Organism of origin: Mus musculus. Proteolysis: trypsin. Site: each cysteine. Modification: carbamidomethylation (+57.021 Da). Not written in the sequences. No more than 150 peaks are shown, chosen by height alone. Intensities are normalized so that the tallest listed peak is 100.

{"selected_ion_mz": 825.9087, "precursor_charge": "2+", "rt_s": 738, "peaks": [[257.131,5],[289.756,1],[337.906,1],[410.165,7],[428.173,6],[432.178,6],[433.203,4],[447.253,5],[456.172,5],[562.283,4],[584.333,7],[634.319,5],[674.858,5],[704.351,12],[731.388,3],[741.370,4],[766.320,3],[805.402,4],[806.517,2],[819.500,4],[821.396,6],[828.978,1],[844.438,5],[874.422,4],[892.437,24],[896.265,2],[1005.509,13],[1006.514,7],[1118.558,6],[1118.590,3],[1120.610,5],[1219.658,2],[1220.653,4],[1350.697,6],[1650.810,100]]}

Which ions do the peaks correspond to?
447.25 [y4] | 562.28 [y5] | 704.35 [y7] | 805.40 [y8] | 892.44 [y9] | 1005.51 [y10] | 1118.59 [y11] | 1219.66 [y12] | 674.86 [y13++] | 432.18 [b4] | 874.42 [y9-H2O] | 741.37 [b7-H2O] | 1650.81 [p] | 1006.51 [y10 13C]

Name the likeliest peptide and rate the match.
SSQETLLSTAADKDGK, very strong

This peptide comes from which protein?
Cylicin-2 (Cylc2, A0A571BEE2), residues 300 to 315.